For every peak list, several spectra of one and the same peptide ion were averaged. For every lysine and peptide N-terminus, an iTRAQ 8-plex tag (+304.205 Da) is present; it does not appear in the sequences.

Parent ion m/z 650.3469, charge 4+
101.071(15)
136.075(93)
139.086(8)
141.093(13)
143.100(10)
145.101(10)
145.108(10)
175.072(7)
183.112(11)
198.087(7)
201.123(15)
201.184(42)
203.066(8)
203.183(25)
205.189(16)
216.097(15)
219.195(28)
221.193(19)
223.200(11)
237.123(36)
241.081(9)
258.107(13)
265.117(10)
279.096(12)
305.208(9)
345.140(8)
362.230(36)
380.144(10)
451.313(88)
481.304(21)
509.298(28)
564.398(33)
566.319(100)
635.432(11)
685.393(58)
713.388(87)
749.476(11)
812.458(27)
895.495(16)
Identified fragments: immonium Q = 101.071, immonium Y = 136.075, internal SS = 175.072, internal VT-H2O = 183.112, internal SQ-H2O = 198.087, internal VT = 201.123, internal DS = 203.066, internal SQ = 216.097, internal TY-CO = 237.123, internal QE = 258.107, internal TY = 265.117, internal YD = 279.096, whole tag = 305.208, internal SQE = 345.140, b1 = 362.230, internal TYD = 380.144, y1 = 451.313, a2 = 481.304, b2 = 509.298, y2 = 564.398, b3 = 566.319, y3 = 635.432, a4 = 685.393, b4 = 713.388, y4 = 749.476, b5 = 812.458, b6-H2O = 895.495
Candidates, best first:
#1 GFGFVTYDSSQEVQNAIK (prob. 0.99)
Modifications: only the fixed ones
Calculated monoisotopic mass: 2597.3587 Da
Species: Arabidopsis thaliana
Residues whose order the peaks leave open: T6-Q14

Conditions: organism=Arabidopsis thaliana. Frag. method: HCD.